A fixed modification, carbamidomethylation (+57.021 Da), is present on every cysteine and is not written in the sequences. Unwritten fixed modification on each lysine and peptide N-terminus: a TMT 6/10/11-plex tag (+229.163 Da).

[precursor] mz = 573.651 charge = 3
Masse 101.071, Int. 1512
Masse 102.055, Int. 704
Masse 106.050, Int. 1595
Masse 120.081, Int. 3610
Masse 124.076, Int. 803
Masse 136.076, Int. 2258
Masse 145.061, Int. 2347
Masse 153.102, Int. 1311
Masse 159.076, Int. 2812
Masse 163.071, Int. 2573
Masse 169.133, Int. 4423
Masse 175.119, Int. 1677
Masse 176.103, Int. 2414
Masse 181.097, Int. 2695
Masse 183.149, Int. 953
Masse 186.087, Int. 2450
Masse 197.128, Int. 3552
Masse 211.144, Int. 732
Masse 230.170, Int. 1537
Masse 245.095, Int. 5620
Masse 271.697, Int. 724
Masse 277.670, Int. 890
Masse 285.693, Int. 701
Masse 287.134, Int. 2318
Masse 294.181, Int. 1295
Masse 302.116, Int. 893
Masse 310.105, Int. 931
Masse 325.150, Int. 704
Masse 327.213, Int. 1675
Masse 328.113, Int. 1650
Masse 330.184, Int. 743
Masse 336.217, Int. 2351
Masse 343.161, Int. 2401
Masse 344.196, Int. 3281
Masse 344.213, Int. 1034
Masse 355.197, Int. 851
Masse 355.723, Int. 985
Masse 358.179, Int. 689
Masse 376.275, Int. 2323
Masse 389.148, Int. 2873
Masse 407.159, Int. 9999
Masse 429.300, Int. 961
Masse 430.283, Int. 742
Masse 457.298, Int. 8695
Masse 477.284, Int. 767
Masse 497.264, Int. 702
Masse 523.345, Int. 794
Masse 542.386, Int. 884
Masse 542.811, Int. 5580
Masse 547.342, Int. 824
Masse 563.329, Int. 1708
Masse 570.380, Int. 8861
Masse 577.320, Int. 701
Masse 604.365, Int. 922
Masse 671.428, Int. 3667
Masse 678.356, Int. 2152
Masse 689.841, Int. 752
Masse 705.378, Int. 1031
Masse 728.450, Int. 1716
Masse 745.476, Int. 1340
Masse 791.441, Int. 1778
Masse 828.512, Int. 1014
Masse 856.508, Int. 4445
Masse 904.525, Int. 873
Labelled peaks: y4 = 407.159, b3 = 570.380, b2 = 457.298, b6 = 856.508, b4 = 671.428, imm F = 120.081, int. PVF = 344.196, y4-18 = 389.148, y2 = 163.071, y4-64 = 343.161, y2-18 = 145.061, int. TGQ = 287.134, b5 = 728.450, y1 = 106.050, intact tag = 230.170, imm Q = 101.071, b1 = 344.213, a6 = 828.512, a2 = 429.300, y3 = 310.105, int. PM(ox)G = 302.116, a3 = 542.386, int. LPM(ox) = 358.179
Possible identities: {"NLITGQPVFLPM(ox)GS": "near certain, 98%"}
Modified residues: oxidation on M12
Monoisotopic mass: 1717.9276 Da
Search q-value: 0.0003
Observed mass: 1717.931 Da
Termini: one end was not made by the enzyme
Stretches of unproven order: P7-L10

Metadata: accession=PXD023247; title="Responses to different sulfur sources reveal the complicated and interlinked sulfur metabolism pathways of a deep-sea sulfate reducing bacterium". This sample is of Oceanidesulfovibrio marinus origin. Conditions of this sample: run type: fraction series; strain: CS1; material: cells. The enzyme used for digestion was trypsin. Fragmentation was carried out by HCD, with Q Exactive Plus as the instrument.